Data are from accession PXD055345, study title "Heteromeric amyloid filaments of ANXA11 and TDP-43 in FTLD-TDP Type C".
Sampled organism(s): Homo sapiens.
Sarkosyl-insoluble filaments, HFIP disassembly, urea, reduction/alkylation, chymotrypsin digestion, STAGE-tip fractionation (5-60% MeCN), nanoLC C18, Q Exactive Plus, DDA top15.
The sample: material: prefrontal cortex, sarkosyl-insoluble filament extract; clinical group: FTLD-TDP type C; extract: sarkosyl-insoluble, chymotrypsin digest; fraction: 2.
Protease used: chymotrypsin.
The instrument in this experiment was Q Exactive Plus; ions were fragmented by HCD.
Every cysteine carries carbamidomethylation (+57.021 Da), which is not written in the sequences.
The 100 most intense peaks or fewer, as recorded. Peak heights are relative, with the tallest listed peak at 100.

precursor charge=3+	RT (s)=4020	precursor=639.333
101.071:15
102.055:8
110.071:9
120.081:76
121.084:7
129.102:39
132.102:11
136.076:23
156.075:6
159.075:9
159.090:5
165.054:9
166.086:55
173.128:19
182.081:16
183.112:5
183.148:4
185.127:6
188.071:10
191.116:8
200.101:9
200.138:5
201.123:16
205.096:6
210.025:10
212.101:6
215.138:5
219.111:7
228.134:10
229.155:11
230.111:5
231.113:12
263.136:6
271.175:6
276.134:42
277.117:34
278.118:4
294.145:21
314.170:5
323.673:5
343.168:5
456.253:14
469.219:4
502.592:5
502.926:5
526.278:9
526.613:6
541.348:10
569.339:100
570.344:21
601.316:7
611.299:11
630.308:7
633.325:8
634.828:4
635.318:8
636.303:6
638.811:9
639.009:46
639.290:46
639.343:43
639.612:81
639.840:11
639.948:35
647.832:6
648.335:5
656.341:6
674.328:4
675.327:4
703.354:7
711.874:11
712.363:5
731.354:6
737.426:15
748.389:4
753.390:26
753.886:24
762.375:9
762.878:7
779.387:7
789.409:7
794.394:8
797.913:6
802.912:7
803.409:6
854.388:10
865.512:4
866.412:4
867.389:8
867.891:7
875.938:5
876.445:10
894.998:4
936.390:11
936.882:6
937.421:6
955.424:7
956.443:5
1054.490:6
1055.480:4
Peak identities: 569.339 b(5)+, 120.081 immonium F, 166.086 y(1)+, 276.134 y(2)-H2O+, 277.117 y(2)-NH3+, 753.390 b(14)-H2O++, 753.886 b(14)-H2O++ M+1, 294.145 y(2)+, 570.344 b(5)+ M+1, 737.426 b(7)+, 101.071 immonium Q, 456.253 b(4)+, 711.874 b(13)++, 876.445 b(16)++ M+1, 762.375 b(14)++, 633.325 parent-H2O+++, 102.055 immonium E, 762.878 b(14)++ M+1, 703.354 b(13)-NH3++, 121.084 immonium F M+1, 802.912 b(15)-H2O++, 647.832 b(12)++, 937.421 y(8)+, 803.409 b(15)-H2O++ M+1, 648.335 b(12)++ M+1, 343.168 b(3)+, 875.938 b(16)++, 865.512 b(8)+, 278.118 y(2)-NH3+ M+1, 674.328 y(12)++
Candidate: ARDLLPAKNGEEQTVQF
Confidence: 99%
Mods: none
Explained intensity: 42%
Bonds covered: 11 of 16
From protein: Glutamate decarboxylase 1 (GAD1, Q99259)
Position in protein: 100-116
Measured neutral mass: 1914.977 Da